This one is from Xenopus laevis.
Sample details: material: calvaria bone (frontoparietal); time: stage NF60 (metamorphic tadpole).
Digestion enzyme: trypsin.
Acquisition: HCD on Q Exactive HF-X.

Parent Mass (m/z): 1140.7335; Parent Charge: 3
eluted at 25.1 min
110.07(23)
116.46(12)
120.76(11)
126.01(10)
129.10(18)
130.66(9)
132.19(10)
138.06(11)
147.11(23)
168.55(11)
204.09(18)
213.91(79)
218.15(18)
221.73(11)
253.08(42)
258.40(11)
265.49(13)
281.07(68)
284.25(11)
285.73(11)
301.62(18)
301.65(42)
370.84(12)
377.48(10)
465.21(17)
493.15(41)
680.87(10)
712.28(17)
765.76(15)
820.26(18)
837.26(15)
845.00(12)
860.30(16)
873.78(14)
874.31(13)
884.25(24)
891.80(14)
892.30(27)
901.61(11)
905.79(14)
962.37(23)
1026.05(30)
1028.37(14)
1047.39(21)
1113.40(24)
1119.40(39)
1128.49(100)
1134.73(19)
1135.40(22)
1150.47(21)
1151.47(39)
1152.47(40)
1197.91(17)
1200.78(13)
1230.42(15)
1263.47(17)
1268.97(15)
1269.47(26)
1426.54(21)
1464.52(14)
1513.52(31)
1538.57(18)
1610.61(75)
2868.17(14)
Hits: {"C[Pyro-carbamidomethyl]HPDM[Oxidation]EDGC[Carbamidomethyl]QHFC[Carbamidomethyl]HPSYGEDSYSC[Carbamidomethyl]SC[Carbamidomethyl]AK": "possible"}
Fragment assignments: Imm-H = 110.07, y1-H2O = 129.10, y1 = 147.11, y2 = 218.15, a2 = 253.08, b2 = 281.07, y4 = 465.21, b4 = 493.15, y6 = 712.28, b7-CH4SO = 820.26, b13(2+) = 837.26, b7 = 884.25, b14(2+) = 905.79, y8 = 962.37, y26(3+) = 1047.39, precursor-CH4SO(3+) = 1119.40, precursor-H2O(3+) = 1134.73, y11 = 1263.47, y21(2+) = 1268.97, y21(2+) 13C = 1269.47, y12 = 1426.54, y24(2+) = 1464.52, y14 = 1610.61